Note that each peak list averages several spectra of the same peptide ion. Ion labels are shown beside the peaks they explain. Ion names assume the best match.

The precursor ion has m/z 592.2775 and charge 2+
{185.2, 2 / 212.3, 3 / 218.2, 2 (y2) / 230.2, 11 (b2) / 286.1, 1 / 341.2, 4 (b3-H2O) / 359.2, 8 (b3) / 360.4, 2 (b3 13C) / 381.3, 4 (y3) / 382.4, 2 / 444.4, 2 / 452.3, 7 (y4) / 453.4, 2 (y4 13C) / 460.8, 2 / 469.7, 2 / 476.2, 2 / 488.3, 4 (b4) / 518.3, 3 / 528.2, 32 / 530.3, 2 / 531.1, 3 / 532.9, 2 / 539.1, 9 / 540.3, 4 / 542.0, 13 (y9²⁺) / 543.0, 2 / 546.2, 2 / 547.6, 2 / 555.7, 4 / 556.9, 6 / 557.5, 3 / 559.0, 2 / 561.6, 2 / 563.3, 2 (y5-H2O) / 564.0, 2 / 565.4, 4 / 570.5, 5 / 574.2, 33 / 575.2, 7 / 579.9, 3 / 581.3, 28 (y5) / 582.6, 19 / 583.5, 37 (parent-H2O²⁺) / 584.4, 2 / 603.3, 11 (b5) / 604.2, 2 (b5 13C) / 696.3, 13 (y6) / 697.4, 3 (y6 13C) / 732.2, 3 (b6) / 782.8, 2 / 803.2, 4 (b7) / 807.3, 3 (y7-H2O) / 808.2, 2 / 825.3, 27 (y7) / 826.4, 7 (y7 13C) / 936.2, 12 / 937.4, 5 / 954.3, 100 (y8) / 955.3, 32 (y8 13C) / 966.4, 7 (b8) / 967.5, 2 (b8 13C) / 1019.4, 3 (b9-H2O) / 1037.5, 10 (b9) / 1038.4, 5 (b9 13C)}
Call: TKEEDEAYAK - high, 99%
Molecular formula: C50H78N12O21
Bond coverage: 9 of 9
Stretches of unproven order: none

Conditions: The sample derives from Schizosaccharomyces pombe. The spectra were recorded with CID fragmentation. Expect fragment mass errors of up to 0.5 m/z.